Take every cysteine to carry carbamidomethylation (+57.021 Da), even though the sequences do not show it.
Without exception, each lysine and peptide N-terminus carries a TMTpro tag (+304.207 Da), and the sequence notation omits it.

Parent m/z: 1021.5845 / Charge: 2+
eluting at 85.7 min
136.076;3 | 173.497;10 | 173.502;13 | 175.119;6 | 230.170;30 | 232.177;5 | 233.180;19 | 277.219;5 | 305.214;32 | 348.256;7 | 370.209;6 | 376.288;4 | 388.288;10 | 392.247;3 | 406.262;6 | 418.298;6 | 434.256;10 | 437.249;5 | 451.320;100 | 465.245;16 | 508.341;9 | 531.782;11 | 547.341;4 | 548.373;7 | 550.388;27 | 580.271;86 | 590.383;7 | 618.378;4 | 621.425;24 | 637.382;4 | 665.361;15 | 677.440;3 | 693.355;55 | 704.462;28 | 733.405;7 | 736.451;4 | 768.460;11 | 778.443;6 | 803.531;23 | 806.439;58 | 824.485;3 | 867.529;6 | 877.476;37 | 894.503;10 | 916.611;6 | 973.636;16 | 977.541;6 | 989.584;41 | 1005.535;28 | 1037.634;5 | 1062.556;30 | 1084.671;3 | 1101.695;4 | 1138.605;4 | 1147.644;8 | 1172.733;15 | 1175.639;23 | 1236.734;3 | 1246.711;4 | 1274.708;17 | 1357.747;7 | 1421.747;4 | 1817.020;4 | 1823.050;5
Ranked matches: {"CDIIAQGIVM(ox)AVK": 0.99}
Mods: oxidation on M10
Chemical formula: C77[13C]14H158N18[15N]4O25S2
Calculated mass: 2041.1561 Da
Mass error: -0.8 ppm
Explained intensity: 77%
Backbone bonds with an ion: 12 of 12
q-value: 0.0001
From protein: Succinate--CoA ligase [ADP-forming] subunit beta, mitochondrial (Sucla2, A0A8I6A1U8)
Protein positions: 372-384
Protein's organism: Rattus norvegicus
Interpreted peaks:
136.076;3 <?> | 173.497;10 <?> | 173.502;13 <?> | 175.119;6 <?> | 230.170;30 <?> | 232.177;5 <?> | 233.180;19 <?> | 277.219;5 <?> | 305.214;32 <tag ion> | 348.256;7 <?> | 370.209;6 <internal IAQG> | 376.288;4 <?> | 388.288;10 <?> | 392.247;3 <?> | 406.262;6 <?> | 418.298;6 <?> | 434.256;10 <?> | 437.249;5 <a1> | 451.320;100 <y1> | 465.245;16 <b1> | 508.341;9 <?> | 531.782;11 <?> | 547.341;4 <?> | 548.373;7 <?> | 550.388;27 <y2> | 580.271;86 <b2> | 590.383;7 <?> | 618.378;4 <?> | 621.425;24 <y3> | 637.382;4 <?> | 665.361;15 <a3> | 677.440;3 <?> | 693.355;55 <b3> | 704.462;28 <y4-CH4SO> | 733.405;7 <?> | 736.451;4 <?> | 768.460;11 <y4> | 778.443;6 <a4> | 803.531;23 <y5-CH4SO> | 806.439;58 <b4> | 824.485;3 <?> | 867.529;6 <y5> | 877.476;37 <b5> | 894.503;10 <?> | 916.611;6 <y6-CH4SO> | 973.636;16 <y7-CH4SO> | 977.541;6 <a6> | 989.584;41 <precursor-CH4SO++> | 1005.535;28 <b6> | 1037.634;5 <y7> | 1062.556;30 <b7> | 1084.671;3 <?> | 1101.695;4 <y8-CH4SO> | 1138.605;4 <?> | 1147.644;8 <a8> | 1172.733;15 <y9-CH4SO> | 1175.639;23 <b8> | 1236.734;3 <y9> | 1246.711;4 <a9> | 1274.708;17 <b9> | 1357.747;7 <b10-CH4SO> | 1421.747;4 <b10> | 1817.020;4 <?> | 1823.050;5 <?>

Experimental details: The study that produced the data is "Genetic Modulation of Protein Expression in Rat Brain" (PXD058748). Sample from Rattus norvegicus. Experimental condition: material: whole brain. The digestion used trypsin. Measured on Orbitrap Fusion (HCD).